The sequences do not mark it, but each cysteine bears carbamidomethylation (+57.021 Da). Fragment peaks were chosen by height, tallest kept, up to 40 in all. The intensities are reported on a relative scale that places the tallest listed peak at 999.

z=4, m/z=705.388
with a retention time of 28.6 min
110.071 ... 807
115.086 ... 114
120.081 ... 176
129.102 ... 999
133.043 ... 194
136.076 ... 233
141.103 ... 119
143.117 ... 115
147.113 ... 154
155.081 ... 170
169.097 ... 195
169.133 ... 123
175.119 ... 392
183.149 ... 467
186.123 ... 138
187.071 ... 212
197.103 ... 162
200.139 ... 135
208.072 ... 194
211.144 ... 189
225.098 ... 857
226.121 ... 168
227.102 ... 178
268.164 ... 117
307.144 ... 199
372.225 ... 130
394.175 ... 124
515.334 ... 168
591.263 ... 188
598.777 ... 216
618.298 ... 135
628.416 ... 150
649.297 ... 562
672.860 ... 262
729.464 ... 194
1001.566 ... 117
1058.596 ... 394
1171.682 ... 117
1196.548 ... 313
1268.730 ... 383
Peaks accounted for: 175.119 y1; 515.334 y4; 628.416 y5; 729.464 y6; 1001.566 y9; 1058.596 y10; 1171.682 y11; 1268.730 y12; 225.098 b2; 618.298 b12-NH3++; 197.103 a2; 268.164 int PLG; 110.071 H immonium
Proposed sequence: SHTGDRPTSAKNVAKPLGGSQTLLNIR, probability 90%
Molecular formula: C119H204N40O39
Matched intensity: 39%
Bond coverage: 9 of 26
Stretches of unproven order: S1-H2, T3-K15, G19-Q21, L24-I26

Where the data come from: The sample: run type: standard. Peptide fragmentation: HCD. Source: synthetic peptides.